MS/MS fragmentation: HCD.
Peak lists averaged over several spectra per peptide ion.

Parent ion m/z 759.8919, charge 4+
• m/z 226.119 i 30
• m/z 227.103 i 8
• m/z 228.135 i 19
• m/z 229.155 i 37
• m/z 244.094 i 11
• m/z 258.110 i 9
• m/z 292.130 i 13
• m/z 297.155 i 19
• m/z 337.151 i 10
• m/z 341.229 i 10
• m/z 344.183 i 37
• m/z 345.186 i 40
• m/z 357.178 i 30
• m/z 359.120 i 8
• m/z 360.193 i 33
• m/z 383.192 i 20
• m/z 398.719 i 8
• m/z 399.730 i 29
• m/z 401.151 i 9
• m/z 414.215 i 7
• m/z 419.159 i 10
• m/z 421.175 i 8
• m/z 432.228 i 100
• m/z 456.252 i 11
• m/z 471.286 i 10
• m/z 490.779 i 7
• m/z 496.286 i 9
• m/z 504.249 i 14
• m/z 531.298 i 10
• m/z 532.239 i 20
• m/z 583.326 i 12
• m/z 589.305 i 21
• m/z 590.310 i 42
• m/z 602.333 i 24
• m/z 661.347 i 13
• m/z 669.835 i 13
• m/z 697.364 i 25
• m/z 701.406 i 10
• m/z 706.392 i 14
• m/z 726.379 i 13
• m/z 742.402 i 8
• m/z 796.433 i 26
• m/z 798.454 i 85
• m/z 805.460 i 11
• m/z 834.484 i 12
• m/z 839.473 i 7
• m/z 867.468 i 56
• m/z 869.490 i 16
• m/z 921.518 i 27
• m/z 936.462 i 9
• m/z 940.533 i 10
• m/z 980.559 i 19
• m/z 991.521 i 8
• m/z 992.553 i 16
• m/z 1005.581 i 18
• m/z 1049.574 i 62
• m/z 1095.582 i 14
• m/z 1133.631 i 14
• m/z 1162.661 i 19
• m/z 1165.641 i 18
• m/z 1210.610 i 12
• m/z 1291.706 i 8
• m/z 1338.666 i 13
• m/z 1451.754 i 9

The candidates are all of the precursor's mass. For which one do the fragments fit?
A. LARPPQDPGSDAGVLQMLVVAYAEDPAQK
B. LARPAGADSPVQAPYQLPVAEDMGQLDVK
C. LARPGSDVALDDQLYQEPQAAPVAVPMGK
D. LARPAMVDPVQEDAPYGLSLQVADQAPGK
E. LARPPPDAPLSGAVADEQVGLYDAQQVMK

C, LARPGSDVALDDQLYQEPQAAPVAVPMGK. How many b and y ions match? 3 for A, 4 for B, 24 for C, 1 for D and 2 for E.

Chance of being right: 0.99
Peak assignments: 432.23 is y4 | 798.45 is y8 | 867.47 is b9 | 226.12 is internal-PQ | 357.18 is internal-DQL | 399.73 is y8^2 | 796.43 is b8 | 697.36 is b7 | 602.33 is y6 | 297.16 is internal-PQA | 980.56 is b10 | 1165.64 is y12 | 869.49 is y9 | 1095.58 is b11 | 1338.67 is b13 | 292.13 is internal-YQ | 669.84 is b13^2 | 726.38 is b14^2 | 583.33 is y12^2 | 1210.61 is b12 | 244.09 is internal-DQ | 531.30 is y5 | 701.41 is y7 | 940.53 is y10 | 341.23 is b3 | 258.11 is internal-QE | 936.46 is b17^2 | 1451.75 is b14 | 227.10 is internal-EP | 398.72 is b8^2 | 421.18 is internal-YQE | 359.12 is internal-DDQ | 414.22 is y4-H2O | 839.47 is a9 | 490.78 is b10^2